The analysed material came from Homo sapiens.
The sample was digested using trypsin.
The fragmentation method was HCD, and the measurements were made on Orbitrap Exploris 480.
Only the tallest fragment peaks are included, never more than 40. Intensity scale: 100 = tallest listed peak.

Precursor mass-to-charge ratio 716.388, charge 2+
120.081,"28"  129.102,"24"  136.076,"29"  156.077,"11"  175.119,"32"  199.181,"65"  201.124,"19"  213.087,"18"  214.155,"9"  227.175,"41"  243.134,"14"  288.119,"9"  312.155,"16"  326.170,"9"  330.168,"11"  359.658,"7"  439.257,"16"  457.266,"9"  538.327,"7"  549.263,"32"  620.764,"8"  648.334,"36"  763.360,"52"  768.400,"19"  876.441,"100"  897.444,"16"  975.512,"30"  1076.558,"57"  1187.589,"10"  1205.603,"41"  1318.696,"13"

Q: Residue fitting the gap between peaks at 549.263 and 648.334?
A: Observed difference: 99.071. Matching residue: valine (V). Residue mass: 99.068.

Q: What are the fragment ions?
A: y1 +R (175.119), y5 (549.263), y6 +V (648.334), y7 +D (763.360), y8 +I (876.441), y9 +V (975.512), y10 +T (1076.558), y11 +E (1205.603), y12 +L (1318.696), b2 +LL (227.175), b4 +ET (457.266), y11-H2O (1187.589), b4-H2O (439.257), b5-H2O (538.327), a2 (199.181), int(TV) (201.124), int(LE) (243.134), int(TAD) (288.119), int(ETV-H2O) (312.155), int(ETV) (330.168)

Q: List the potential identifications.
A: LLETVIDVSTADR
Confidence in the match: 0.99

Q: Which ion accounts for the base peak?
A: The ion at m/z 876.441 is y8, corresponding to the last 8 residues (IDVSTADR), charge 1+.

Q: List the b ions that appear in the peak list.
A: b2 and b4.

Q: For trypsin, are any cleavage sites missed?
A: Zero.

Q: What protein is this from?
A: Gem-associated protein 4 (GEMIN4, P57678), residues 457 to 469.